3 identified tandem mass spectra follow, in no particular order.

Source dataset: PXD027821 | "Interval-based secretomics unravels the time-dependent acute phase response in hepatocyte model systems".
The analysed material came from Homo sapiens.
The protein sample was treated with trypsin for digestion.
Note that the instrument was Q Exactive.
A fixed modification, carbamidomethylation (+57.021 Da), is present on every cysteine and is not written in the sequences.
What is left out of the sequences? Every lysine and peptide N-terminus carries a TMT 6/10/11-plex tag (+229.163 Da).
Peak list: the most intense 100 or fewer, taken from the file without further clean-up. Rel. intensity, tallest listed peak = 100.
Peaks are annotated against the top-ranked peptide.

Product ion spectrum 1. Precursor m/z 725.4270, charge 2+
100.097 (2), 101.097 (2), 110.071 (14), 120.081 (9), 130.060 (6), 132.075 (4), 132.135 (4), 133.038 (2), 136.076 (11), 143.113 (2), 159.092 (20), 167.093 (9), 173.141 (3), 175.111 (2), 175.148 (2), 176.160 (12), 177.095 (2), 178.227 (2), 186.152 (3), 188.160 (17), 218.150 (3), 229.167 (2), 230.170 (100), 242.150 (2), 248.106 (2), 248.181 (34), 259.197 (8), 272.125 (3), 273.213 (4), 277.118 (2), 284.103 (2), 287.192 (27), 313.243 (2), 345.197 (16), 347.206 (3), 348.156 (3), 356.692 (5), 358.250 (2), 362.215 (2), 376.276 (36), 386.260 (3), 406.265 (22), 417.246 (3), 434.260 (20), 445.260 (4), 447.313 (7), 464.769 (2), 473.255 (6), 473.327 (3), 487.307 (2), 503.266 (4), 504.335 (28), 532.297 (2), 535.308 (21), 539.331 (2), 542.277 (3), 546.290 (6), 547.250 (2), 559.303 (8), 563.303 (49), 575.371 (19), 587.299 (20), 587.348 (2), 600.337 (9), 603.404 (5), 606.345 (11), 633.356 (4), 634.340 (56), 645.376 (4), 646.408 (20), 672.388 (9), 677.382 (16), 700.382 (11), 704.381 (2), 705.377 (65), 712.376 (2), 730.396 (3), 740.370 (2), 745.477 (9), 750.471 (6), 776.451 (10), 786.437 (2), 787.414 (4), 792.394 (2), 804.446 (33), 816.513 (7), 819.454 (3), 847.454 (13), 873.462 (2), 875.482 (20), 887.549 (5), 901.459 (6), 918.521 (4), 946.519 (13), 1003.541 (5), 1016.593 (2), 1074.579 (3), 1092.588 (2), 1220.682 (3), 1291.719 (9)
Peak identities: y1 +K at 376.276, y2 +A at 447.313, y3 +G at 504.335, y4 +A at 575.371, y5 +A at 646.408, y6 +V at 745.477, y7 +A at 816.513, y8 +A at 887.549, y9 +E at 1016.593, b1 +G at 287.192, b2 +F at 434.260, b3 +E at 563.303, b4 +A at 634.340, b5 +A at 705.377, b6 +V at 804.446, b7 +A at 875.482, b8 +A at 946.519, b9 +G at 1003.541, b10 +A at 1074.579, y3-NH3 at 487.307, b6-H2O at 786.437, a1 at 259.197, a2 at 406.265, a3 at 535.308, a4 at 606.345, a5 at 677.382, a6 at 776.451, a8 at 918.521, int AAV at 242.150, int EAA at 272.125, int FE at 277.118, int FEA at 348.156, imm(F) at 120.081, tag ion at 230.170
Interpretation: GFEAAVAAGAK (99%)
Molecular formula: C60[13C]8H110N14[15N]2O18; Theoretical neutral mass: 1448.8393 Da; Taxon: Homo sapiens; Residues whose order the peaks leave open: none

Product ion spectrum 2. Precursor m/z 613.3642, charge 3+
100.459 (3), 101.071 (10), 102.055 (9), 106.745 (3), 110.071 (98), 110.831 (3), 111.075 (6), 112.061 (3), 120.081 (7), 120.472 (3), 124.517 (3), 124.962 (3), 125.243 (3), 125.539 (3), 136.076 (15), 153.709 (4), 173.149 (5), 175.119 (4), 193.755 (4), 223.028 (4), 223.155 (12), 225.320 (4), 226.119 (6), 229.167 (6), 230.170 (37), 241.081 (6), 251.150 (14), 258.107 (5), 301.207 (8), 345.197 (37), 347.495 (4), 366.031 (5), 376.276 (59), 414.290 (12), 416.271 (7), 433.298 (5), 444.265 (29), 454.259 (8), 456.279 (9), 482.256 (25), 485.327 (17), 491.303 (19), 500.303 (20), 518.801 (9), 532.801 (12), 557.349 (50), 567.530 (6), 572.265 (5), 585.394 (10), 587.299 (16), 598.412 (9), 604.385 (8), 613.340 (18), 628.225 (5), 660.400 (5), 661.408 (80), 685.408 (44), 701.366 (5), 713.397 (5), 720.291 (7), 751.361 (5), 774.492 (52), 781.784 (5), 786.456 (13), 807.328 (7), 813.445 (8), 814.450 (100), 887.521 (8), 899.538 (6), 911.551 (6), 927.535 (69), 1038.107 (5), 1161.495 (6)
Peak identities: y1 +K at 376.276, y2 +D at 491.303, y3 +L at 604.385, y4 +G at 661.408, y5 +L at 774.492, y6 +H at 911.551, y6 2+ at 456.279, b1 +D at 345.197, b2 +V at 444.265, b3 +I at 557.349, b4 +Q at 685.408, b5 +E at 814.450, b6 +L at 927.535, b7 2+ +H at 532.801, a2 at 416.271, a5 at 786.456, a6 at 899.538, int LH-CO at 223.155, int LH at 251.150, int QE at 258.107, imm(Q) at 101.071, imm(E) at 102.055, imm(H) at 110.071, tag ion at 230.170, imm(H) 13C at 111.075
Interpretation: DVIQELHLGLDK (99%)
Molecular formula: C77[13C]8H142N18[15N]2O24; Theoretical neutral mass: 1837.0715 Da; Taxon: Homo sapiens; Residues whose order the peaks leave open: none

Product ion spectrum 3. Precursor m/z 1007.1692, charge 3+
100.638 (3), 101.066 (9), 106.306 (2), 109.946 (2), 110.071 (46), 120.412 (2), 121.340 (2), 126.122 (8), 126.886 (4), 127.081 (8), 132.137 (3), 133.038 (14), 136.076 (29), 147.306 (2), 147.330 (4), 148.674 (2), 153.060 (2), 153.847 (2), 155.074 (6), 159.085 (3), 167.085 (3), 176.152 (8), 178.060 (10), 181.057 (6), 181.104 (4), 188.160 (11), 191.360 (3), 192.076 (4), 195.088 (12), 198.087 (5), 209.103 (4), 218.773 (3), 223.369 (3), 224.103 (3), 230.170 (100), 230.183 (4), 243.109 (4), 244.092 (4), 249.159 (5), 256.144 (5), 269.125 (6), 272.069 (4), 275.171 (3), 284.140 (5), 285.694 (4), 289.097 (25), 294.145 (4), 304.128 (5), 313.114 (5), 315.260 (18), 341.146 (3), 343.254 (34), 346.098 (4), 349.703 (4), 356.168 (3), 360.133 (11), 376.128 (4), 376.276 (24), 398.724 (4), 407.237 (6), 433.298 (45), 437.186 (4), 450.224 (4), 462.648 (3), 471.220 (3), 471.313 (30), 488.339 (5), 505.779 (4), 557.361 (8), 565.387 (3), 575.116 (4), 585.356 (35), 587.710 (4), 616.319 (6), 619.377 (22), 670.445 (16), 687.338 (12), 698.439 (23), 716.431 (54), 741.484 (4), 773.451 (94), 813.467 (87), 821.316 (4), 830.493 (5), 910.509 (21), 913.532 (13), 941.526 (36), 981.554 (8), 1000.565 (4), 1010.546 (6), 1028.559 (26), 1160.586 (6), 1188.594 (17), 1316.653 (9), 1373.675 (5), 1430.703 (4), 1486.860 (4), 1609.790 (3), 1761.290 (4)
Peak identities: y1 +K at 376.276, y2 +G at 433.298, y3 +W at 619.377, y4 +P at 716.431, y5 +G at 773.451, y6 +H at 910.509, y7 +A at 981.554, b1 +I at 343.254, b2 +Q at 471.313, b3 +N at 585.356, b4 +L at 698.439, b5 +D at 813.467, b6 +Q at 941.526, b7 +S at 1028.559, b8 +C at 1188.594, b9 +Q at 1316.653, b10 +G at 1373.675, b7-H2O at 1010.546, a1 at 315.260, a3 at 557.361, a4 at 670.445, a6 at 913.532, a7 at 1000.565, int HG at 195.088, int AH at 209.103, int QN at 243.109, int DQ at 244.092, int PW-CO at 256.144, int PW at 284.140, int CQ at 289.097, int CQA at 360.133, int QSC at 376.128, int YIC at 437.186, int QNLD at 471.220, imm(H) at 110.071, imm(Y) at 136.076, tag ion at 230.170, reporter ion at 126.122
Interpretation: IQNLDQSCQGTYICQAHGPWGK (99%)
Molecular formula: C125[13C]8H205N35[15N]2O39S2; Theoretical neutral mass: 3018.4846 Da; Taxon: Homo sapiens; Residues whose order the peaks leave open: T11-Q15